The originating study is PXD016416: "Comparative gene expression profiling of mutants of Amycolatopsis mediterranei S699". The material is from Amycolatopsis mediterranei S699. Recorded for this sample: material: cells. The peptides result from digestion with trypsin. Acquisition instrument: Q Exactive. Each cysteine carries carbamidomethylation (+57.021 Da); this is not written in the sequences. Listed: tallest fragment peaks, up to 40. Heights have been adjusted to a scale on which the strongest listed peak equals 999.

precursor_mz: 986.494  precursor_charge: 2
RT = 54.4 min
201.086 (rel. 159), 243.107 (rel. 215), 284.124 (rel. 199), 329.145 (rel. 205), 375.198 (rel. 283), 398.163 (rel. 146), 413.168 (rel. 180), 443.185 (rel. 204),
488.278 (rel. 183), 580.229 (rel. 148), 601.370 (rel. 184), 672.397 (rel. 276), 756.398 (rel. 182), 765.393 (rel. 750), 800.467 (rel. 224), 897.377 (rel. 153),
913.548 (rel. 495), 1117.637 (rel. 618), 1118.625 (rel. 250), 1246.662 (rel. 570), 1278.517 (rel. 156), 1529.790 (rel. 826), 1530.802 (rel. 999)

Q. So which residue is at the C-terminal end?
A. Arginine (R)

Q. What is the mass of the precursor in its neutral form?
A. That works out to 1970.973 Da: (m/z − 1.00728) × 2.

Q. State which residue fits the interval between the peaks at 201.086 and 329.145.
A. The spacing comes out at 128.059. That corresponds to glutamine (Q), residue mass 128.059.

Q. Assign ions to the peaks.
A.
  201.09 b2
  243.11 int(QN)
  284.12 int(PGE)
  329.15 b3
  375.20 y3
  398.16 int(NPGE)
  413.17 int(PGEE)
  443.19 b4
  488.28 y4
  580.23 b6-NH3
  601.37 y5
  672.40 y6
  756.40 y14-H2O^2+
  765.39 y14^2+
  800.47 y7
  913.55 y8
  1117.64 y10
  1246.66 y11
  1529.79 y14
  1530.80 y14 M+1

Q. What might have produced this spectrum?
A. AEQNPGEEGFLQALLAER [secure, 99%]

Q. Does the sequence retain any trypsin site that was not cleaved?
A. It has none.

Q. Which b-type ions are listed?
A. b2, b3 and b4.

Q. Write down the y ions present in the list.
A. y3, y4, y5, y6, y7, y8, y10, y11 and y14.

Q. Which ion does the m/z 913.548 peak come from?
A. At m/z 913.548 the ion is y8, which denotes the last 8 residues (LQALLAER), charge 1+.